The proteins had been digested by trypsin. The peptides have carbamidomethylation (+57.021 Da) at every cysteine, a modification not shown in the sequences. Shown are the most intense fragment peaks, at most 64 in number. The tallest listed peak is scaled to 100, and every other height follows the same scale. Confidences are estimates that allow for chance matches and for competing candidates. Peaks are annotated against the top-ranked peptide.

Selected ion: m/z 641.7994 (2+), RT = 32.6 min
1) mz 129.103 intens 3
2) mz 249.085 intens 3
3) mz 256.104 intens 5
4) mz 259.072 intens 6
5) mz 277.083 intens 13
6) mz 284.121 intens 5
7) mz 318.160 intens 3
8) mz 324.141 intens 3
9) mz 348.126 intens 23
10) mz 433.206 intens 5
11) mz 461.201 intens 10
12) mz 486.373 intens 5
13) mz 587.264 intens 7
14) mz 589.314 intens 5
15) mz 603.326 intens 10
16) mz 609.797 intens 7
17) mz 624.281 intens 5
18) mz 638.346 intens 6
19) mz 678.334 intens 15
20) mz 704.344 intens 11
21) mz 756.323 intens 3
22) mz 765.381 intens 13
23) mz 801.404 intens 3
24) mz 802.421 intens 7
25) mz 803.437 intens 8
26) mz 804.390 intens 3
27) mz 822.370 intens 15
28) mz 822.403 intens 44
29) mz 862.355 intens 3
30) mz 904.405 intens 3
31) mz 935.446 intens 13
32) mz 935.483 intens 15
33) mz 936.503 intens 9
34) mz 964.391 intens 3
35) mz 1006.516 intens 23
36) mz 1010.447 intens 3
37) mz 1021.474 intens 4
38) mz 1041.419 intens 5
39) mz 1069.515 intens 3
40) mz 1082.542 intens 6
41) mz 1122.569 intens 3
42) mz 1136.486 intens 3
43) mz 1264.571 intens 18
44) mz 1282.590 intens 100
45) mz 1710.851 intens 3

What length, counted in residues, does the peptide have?
Peptide length = 13 residues.

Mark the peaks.
678.334 y7+, 765.381 y8+ +S, 822.403 y9+ +G, 935.483 y10+ +L, 1006.516 y11+ +A, 277.083 b2+ +M(ox)E, 348.126 b3+ +A, 461.201 b4+ +L, 1136.486 b12+, 129.103 y1-H2O+, 318.160 y3-NH3+, 804.390 y9-H2O+, 259.072 b2-H2O+, 609.797 parent-CH4SO++, 1282.590 parent+

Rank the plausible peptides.
M(ox)EALGSASGQTSK
Confidence in the match: 0.99

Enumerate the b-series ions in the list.
b2, b3, b4 and b12.

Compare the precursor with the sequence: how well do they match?
Calculated m/z 641.8008 implies an error of -2.2 ppm.